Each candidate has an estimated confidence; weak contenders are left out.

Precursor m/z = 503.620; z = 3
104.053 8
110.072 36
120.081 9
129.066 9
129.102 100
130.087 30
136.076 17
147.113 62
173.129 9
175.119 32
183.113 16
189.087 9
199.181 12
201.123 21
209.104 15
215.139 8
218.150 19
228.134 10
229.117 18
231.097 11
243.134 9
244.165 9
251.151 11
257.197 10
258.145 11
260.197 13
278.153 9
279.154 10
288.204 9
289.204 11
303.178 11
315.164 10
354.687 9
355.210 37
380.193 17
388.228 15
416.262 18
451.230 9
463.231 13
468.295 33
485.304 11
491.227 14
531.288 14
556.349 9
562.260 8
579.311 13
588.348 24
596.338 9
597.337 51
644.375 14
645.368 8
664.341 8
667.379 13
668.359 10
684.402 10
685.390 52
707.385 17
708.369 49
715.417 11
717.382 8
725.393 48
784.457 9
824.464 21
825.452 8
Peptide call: KKLDAQ[+0.9840]VQELHAK - almost certain, 98%
Chemical formula: C66H113N19O21
Intensity explained: 64%
Backbone bonds with an ion: 10 of 12
Source protein: Myosin-10 (Myh10, Q61879)
Location: 1255-1267
Species: Mus musculus
Fragment assignments: y1 = 147.113, y2 = 218.150, y3 = 355.210, y4 = 468.295, y5 = 597.337, y6 = 725.393, y7 = 824.464, b2 = 257.197, b2^2 = 129.102, b4 = 485.304, b5 = 556.349, b6 = 685.390, b7 = 784.457, y1-NH3 = 130.087, y2-NH3 = 201.123, y6-H2O = 707.385, y6-NH3 = 708.369, y6-NH3^2 = 354.687, b6-H2O = 667.379, b6-NH3 = 668.359, internal HA = 209.104, internal EL-CO = 215.139, internal VQ = 228.134, internal LD = 229.117, internal EL = 243.134, internal LH = 251.151, internal ELH = 380.193, internal ELHA = 451.230, imm. H = 110.072

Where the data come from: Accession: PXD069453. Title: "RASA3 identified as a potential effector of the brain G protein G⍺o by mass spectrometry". Sample species: Mus musculus. Sample conditions: material: whole brain lysate immunoprecipitate; treatment: control IgG IP; extract: gel plug in-gel tryptic digest. Proteins were proteolysed with trypsin. Precursors were fragmented using HCD; instrument: Q Exactive Plus.